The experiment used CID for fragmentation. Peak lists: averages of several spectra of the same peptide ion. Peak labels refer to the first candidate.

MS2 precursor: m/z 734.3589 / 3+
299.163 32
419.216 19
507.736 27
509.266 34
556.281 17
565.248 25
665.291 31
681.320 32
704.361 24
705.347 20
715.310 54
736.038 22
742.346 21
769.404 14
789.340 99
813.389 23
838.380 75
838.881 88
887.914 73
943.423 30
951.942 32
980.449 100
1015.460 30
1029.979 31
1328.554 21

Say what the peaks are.
299.163 b(4)
419.216 y(4)
509.266 b(6)-NH3
556.281 y(5)
715.310 y(13)^2
742.346 y(6)
813.389 y(7)
838.380 y(15)^2
838.881 y(15)^2 iso1
887.914 y(16)^2
943.423 y(17)-NH3^2
951.942 y(17)^2
980.449 y(18)^2
1029.979 y(19)^2
1328.554 y(12)

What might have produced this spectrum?
AAVGQVVFTAEDAEAWHSQGK - 0.99

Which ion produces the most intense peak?
The peak at m/z 980.449 belongs to y(18)^2, i.e. the last 18 residues (GQVVFTAEDAEAWHSQGK), charge 2+.

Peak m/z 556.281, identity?
Peak m/z 556.281 -> y(5): the last 5 residues (HSQGK), charge 1+.